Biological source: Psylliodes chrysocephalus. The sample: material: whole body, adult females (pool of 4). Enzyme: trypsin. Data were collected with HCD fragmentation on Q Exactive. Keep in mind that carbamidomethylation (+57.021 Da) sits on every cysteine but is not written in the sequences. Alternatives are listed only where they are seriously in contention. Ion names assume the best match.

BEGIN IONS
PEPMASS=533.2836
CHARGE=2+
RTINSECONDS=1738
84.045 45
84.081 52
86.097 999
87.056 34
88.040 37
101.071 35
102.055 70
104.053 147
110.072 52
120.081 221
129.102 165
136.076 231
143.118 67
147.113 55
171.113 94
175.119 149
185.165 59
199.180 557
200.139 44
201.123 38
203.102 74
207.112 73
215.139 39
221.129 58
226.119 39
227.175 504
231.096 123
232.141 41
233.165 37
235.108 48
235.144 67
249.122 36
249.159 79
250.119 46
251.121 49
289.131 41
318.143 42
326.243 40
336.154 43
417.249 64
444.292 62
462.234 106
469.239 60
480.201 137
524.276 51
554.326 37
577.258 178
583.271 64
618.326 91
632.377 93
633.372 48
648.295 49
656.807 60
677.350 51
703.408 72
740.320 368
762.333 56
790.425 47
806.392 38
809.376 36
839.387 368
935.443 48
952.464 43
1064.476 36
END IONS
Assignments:
immonium E-H2O: 84.045
immonium L/I: 86.097
immonium D: 88.040
immonium E: 102.055
immonium Y: 136.076
y1: 175.119
a2: 199.180
int TE-CO: 203.102
b2: 227.175
int TE: 231.096
y2: 232.141
y5²⁺: 289.131
b3: 326.243
y4: 462.234
p-H2O²⁺: 524.276
y5: 577.258
y6: 740.320
y7: 839.387
y8-NH3: 935.443
y8: 952.464
Best hit: LLVYDTEGR (confidence 99%)
Elemental formula: C47H76N12O16; Monoisotopic mass: 1064.5502 Da; Precursor error: +2.3 ppm; Share of listed intensity explained: 59%; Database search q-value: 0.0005; From protein: Obscurin (PSYICH_LOCUS8494, A0A9P0GFX6); Measured neutral mass: 1064.553 Da